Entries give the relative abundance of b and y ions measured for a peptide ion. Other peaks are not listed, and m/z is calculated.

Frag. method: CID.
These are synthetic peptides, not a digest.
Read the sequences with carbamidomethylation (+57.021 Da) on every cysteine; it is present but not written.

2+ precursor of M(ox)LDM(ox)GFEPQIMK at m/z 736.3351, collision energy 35
261.127 -> 0.07 b2
278.153 -> 0.13 y2
373.199 -> 0.02 y6++
376.154 -> 0.08 b3
391.237 -> 0.07 y3
475.244 -> 0.01 y8++
519.296 -> 0.03 y4
523.189 -> 0.09 b4
580.211 -> 0.05 b5
606.275 -> 0.09 y10++
616.349 -> 0.85 y5
727.279 -> 1.00 b6
745.391 -> 0.27 y6
856.322 -> 0.44 b7
892.460 -> 0.13 y7
949.481 -> 0.37 y8
953.374 -> 0.02 b8
1081.433 -> 0.08 b9
1096.517 -> 0.21 y9
1194.517 -> 0.25 b10
1211.543 -> 0.31 y10
1324.628 -> 0.03 y11
1325.557 -> 0.12 b11

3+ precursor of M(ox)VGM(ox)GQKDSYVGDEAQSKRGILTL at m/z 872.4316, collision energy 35
304.133 -> 0.04 b3
336.724 -> 0.02 y6++
346.234 -> 0.03 y3
440.189 -> 0.03 b8++
444.287 -> 0.11 y8++
451.168 -> 0.06 b4
459.318 -> 0.02 y4
508.189 -> 0.14 b5
508.317 -> 0.14 y9++
516.339 -> 0.05 y5
543.835 -> 0.48 y10++
565.236 -> 0.11 b10++
608.356 -> 0.65 y11++
614.770 -> 0.21 b11++
636.248 -> 0.15 b6
643.281 -> 0.05 b12++
672.440 -> 0.34 y6
694.381 -> 0.25 y13++
700.795 -> 0.32 b13++
743.915 -> 0.24 y14++
764.343 -> 0.37 b7
765.316 -> 0.47 b14++
800.535 -> 0.47 y7
800.835 -> 0.47 b15++
825.446 -> 0.41 y15++
879.370 -> 0.13 b8
887.567 -> 0.43 y8
926.476 -> 0.83 y17++
966.402 -> 0.08 b9
972.427 -> 0.05 b18++
990.523 -> 0.61 y18++
1015.626 -> 0.41 y9
1050.478 -> 0.10 b19++
1054.553 -> 0.05 y19++
1078.989 -> 0.15 b20++
1083.063 -> 0.87 y20++
1086.663 -> 0.35 y10
1129.465 -> 0.21 b10
1135.531 -> 0.49 b21++
1156.581 -> 0.20 y21++
1185.092 -> 1.00 y22++
1192.073 -> 0.14 b22++
1215.706 -> 0.17 y11
1228.534 -> 0.21 b11
1234.626 -> 0.08 y23++
1242.597 -> 0.02 b23++
1285.555 -> 0.06 b12
1330.733 -> 0.02 y12
1387.754 -> 0.19 y13
1400.582 -> 0.57 b13
1486.822 -> 0.02 y14
1529.625 -> 0.08 b14
1600.662 -> 0.05 b15
1649.886 -> 0.01 y15
1728.720 -> 0.02 b16
1736.918 -> 0.01 y16

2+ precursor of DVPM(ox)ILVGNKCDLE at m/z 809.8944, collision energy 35
261.145 -> 0.01 y2
312.155 -> 0.01 b3
376.171 -> 0.01 y3
418.184 -> 0.01 y7++
459.191 -> 0.01 b4
524.261 -> 0.01 y9++
536.202 -> 0.02 y4
542.297 -> 0.01 b10++
572.275 -> 0.06 b5
622.312 -> 0.01 b11++
654.320 -> 0.01 y11++
664.297 -> 0.04 y5
679.826 -> 0.10 b12++
685.359 -> 0.07 b6
702.847 -> 1.00 y12++
736.368 -> 0.38 b13++
752.381 -> 0.06 y13++
778.340 -> 0.06 y6
784.427 -> 0.12 b7
835.361 -> 0.18 y7
841.449 -> 0.02 b8
934.430 -> 0.08 y8
955.492 -> 0.02 b9
1047.514 -> 0.05 y9
1083.587 -> 0.02 b10
1160.598 -> 0.02 y10
1243.617 -> 0.02 b11
1307.633 -> 0.01 y11
1358.644 -> 0.05 b12
1404.686 -> 0.01 y12
1471.728 -> 0.01 b13
1503.755 -> 0.01 y13

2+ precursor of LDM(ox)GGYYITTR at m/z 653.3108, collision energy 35
175.119 -> 0.01 y1
229.118 -> 0.02 b2
276.167 -> 0.09 y2
327.184 -> 0.01 y5++
376.154 -> 0.11 b3
377.214 -> 0.71 y3
433.175 -> 0.04 b4
437.227 -> 0.01 y7++
465.738 -> 0.01 y8++
490.197 -> 0.53 b5
490.298 -> 0.53 y4
539.255 -> 0.87 y9++
596.769 -> 0.32 y10++
653.260 -> 0.01 b6
653.362 -> 0.01 y5
816.323 -> 0.53 b7
816.425 -> 0.53 y6
873.446 -> 0.33 y7
929.407 -> 0.27 b8
930.468 -> 1.00 y8
1030.455 -> 0.04 b9
1077.503 -> 0.14 y9
1131.503 -> 0.02 b10
1192.530 -> 0.05 y10

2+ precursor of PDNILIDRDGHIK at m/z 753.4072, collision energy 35
213.087 -> 0.01 b2
260.197 -> 0.05 y2
327.130 -> 0.10 b3
363.206 -> 0.02 y6++
397.256 -> 0.05 y3
420.720 -> 0.04 y7++
440.214 -> 0.12 b4
454.277 -> 0.31 y4
469.259 -> 0.05 b8++
477.262 -> 0.06 y8++
533.804 -> 0.06 y9++
553.298 -> 0.18 b5
555.283 -> 0.05 b10++
569.304 -> 0.07 y5
590.346 -> 0.07 y10++
623.812 -> 0.97 b11++
647.367 -> 1.00 y11++
666.382 -> 0.31 b6
680.354 -> 0.82 b12++
704.881 -> 0.14 y12++
725.405 -> 0.75 y6
781.409 -> 0.16 b7
840.432 -> 0.26 y7
937.510 -> 0.05 b8
953.516 -> 0.23 y8
1052.537 -> 0.48 b9
1066.600 -> 0.19 y9
1109.559 -> 0.07 b10
1179.684 -> 0.02 y10
1246.617 -> 0.17 b11
1293.727 -> 0.02 y11
1359.702 -> 0.06 b12

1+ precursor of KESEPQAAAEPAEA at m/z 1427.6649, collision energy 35
474.219 -> 0.02 b4
516.230 -> 0.01 y5
571.272 -> 0.01 b5
587.267 -> 0.01 y6
658.304 -> 0.01 y7
699.331 -> 0.06 b6
729.341 -> 0.01 y8
770.368 -> 0.09 b7
841.405 -> 0.22 b8
857.400 -> 0.01 y9
912.442 -> 0.18 b9
954.453 -> 0.29 y10
1041.485 -> 1.00 b10
1083.495 -> 0.01 y11
1138.537 -> 0.01 b11
1170.527 -> 0.01 y12
1209.575 -> 0.05 b12
1299.570 -> 0.01 y13
1338.617 -> 0.08 b13

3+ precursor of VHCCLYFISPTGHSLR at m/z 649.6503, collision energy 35
199.086 -> 0.01 b3++
237.135 -> 0.12 b2
256.651 -> 0.01 y4++
279.102 -> 0.01 b4++
285.161 -> 0.01 y5++
288.203 -> 0.01 y2
335.644 -> 0.02 b5++
335.685 -> 0.02 y6++
375.235 -> 0.05 y3
384.212 -> 0.23 y7++
397.165 -> 0.03 b3
417.175 -> 0.03 b6++
427.728 -> 0.21 y8++
484.270 -> 0.08 y9++
490.710 -> 0.12 b7++
512.294 -> 0.10 y4
547.252 -> 0.15 b8++
557.196 -> 0.06 b4
569.315 -> 0.09 y5
590.768 -> 0.15 b9++
639.294 -> 0.04 b10++
639.336 -> 0.04 y11++
670.280 -> 0.09 b5
670.363 -> 0.09 y6
689.818 -> 0.02 b11++
695.878 -> 0.01 y12++
718.328 -> 0.11 b12++
767.416 -> 0.58 y7
775.893 -> 0.10 y13++
786.858 -> 0.02 b13++
830.374 -> 0.04 b14++
833.343 -> 0.15 b6
854.448 -> 0.39 y8
855.908 -> 1.00 y14++
886.916 -> 0.09 b15++
924.438 -> 0.23 y15++
967.532 -> 0.08 y9
980.412 -> 0.25 b7
1093.496 -> 0.12 b8
1114.600 -> 0.06 y10
1180.528 -> 0.06 b9
1277.581 -> 0.01 b10
1277.664 -> 0.01 y11
1435.650 -> 0.01 b12